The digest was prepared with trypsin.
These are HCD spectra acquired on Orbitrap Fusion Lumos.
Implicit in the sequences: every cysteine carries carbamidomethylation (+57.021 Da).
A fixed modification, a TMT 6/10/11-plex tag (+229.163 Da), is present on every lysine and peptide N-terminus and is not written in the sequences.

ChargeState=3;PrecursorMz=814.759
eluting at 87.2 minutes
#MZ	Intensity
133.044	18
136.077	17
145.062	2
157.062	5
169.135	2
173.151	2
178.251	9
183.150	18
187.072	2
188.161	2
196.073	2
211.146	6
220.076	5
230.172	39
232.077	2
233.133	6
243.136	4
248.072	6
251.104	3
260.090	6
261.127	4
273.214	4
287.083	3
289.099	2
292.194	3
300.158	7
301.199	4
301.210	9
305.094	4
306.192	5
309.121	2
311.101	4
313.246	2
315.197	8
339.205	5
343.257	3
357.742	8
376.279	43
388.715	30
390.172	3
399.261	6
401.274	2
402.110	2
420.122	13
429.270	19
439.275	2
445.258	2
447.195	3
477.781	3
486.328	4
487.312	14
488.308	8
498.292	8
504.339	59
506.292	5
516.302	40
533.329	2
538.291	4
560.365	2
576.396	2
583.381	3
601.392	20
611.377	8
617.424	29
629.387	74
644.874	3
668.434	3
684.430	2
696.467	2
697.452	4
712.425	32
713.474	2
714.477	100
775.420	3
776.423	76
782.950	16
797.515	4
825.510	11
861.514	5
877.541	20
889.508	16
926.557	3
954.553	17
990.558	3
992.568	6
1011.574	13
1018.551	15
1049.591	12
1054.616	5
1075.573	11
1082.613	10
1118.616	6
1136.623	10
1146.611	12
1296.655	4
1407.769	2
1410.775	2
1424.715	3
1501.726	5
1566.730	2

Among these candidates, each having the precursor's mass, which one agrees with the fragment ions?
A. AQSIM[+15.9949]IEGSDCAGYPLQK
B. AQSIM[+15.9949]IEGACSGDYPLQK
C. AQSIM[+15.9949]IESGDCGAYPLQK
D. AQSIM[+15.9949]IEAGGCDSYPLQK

The answer is B, AQSIM[+15.9949]IEGACSGDYPLQK.

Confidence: almost certain, 99%
Fragment assignments: immonium C(cam) (133.044), immonium Y (136.077), internal SG (145.062), internal PL-CO (183.150), internal EG (187.072), internal PL (211.146), internal CS-CO (220.076), cleaved tag (230.172), internal AC (232.077), internal IM[+15.9949]-CO (233.133), internal IE (243.136), internal CS (248.072), internal SGD (260.090), internal IM[+15.9949] (261.127), a1 (273.214), internal CSG-H2O (287.083), internal GAC (289.099), internal IEG (300.158), b1 (301.210), internal CSG (305.094), internal PLQ (339.205), y4²⁺ (357.742), y1 (376.279), internal M[+15.9949]IE (390.172), a2 (401.274), internal CSGD (420.122), b2 (429.270), y5²⁺ (439.275), internal M[+15.9949]IEG (447.195), y2-H2O (486.328), y2-NH3 (487.312), a3 (488.308), b3-H2O (498.292), y2 (504.339), b3 (516.302), a4 (601.392), b4-H2O (611.377), y3 (617.424), b4 (629.387), y4-H2O (696.467), y4-NH3 (697.452), b5-CH4SO (712.425), y4 (714.477), b5 (776.423), b6-CH4SO (825.510), a6 (861.514), y5 (877.541), b6 (889.508), b7-CH4SO (954.553), a7 (990.558), y6 (992.568), b8-CH4SO (1011.574), b7 (1018.551), y7 (1049.591), b8 (1075.573), b9-CH4SO (1082.613), y8-H2O (1118.616), y8 (1136.623), b9 (1146.611), y9 (1296.655), y11 (1424.715), b13-CH4SO (1501.726)